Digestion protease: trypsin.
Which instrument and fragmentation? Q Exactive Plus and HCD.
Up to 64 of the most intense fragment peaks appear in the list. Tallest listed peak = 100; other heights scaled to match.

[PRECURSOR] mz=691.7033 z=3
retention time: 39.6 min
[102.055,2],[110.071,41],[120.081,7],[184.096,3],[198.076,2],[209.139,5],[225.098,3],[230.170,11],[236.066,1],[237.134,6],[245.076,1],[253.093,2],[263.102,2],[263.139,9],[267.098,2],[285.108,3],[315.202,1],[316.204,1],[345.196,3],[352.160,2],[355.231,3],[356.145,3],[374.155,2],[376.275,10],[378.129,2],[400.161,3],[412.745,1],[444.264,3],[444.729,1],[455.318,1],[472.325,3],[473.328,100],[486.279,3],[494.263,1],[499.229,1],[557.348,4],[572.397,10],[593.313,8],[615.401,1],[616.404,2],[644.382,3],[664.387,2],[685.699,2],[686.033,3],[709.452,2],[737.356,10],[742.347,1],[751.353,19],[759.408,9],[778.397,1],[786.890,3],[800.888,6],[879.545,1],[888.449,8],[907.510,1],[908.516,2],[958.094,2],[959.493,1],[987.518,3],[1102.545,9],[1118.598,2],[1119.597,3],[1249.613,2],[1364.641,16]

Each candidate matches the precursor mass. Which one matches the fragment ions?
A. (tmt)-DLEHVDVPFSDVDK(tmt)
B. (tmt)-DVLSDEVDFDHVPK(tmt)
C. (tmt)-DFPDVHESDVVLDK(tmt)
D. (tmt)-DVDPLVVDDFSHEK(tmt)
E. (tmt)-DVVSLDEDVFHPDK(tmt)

(B)
How many b and y ions match? 2 for A, 19 for B, 2 for C, 3 for D and 6 for E.

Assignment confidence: near certain
Labelled peaks: {"473.328": "y2", "110.071": "immonium H", "751.353": "b11++", "1364.641": "b10", "230.170": "intact tag", "572.397": "y3", "376.275": "y1", "1102.545": "b8", "759.408": "b5", "888.449": "b6", "120.081": "immonium F", "237.134": "internal HV", "800.888": "b12++", "209.139": "internal HV-CO", "557.348": "b3", "987.518": "b7", "355.231": "y4++", "686.033": "precursor-H2O+++ isotope", "444.264": "b2", "400.161": "internal FDH", "644.382": "b4", "486.279": "y6++", "225.098": "internal DH-CO", "345.196": "b1", "253.093": "internal DH", "1249.613": "b9", "685.699": "precursor-H2O+++", "378.129": "internal DFD", "263.102": "internal DF", "709.452": "y4", "102.055": "immonium E", "352.160": "internal DHV", "499.229": "internal FDHV", "245.076": "internal DE", "455.318": "y2-H2O", "742.347": "b11-H2O++", "412.745": "y5++"}